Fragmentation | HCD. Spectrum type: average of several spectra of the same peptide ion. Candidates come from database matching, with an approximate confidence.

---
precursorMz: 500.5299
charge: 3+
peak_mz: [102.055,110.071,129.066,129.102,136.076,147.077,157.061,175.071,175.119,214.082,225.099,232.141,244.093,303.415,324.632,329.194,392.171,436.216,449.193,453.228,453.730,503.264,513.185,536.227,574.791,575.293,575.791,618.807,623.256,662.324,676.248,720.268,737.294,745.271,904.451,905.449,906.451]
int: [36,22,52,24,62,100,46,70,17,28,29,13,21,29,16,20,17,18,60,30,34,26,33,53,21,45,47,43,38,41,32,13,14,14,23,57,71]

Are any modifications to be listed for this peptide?
Yes, it is modified: carbamidomethylation on C4 and carbamidomethylation on C12.

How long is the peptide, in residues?
The peptide has 14 residues.

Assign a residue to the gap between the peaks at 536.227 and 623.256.
The observed gap, 87.029, agrees with the residue mass of serine (S), 87.032.

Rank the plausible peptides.
SHAC(+57.02)GYSNSSGC(+57.02)GR
Estimated confidence: confident

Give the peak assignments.
imm. H 110.071, imm. Y 136.076, y1 175.119, b2 225.099, y2 232.141, y3 392.171, y4 449.193, b5 513.185, y5 536.227, y6 623.256, b6 676.248, y7-NH3 720.268, y7 737.294, b7-H2O 745.271

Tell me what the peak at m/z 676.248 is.
m/z 676.248 corresponds to b6, i.e. the first 6 residues (SHACGY), charge 1+.

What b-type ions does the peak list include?
b2, b5 and b6.

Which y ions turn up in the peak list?
y1, y2, y3, y4, y5, y6 and y7.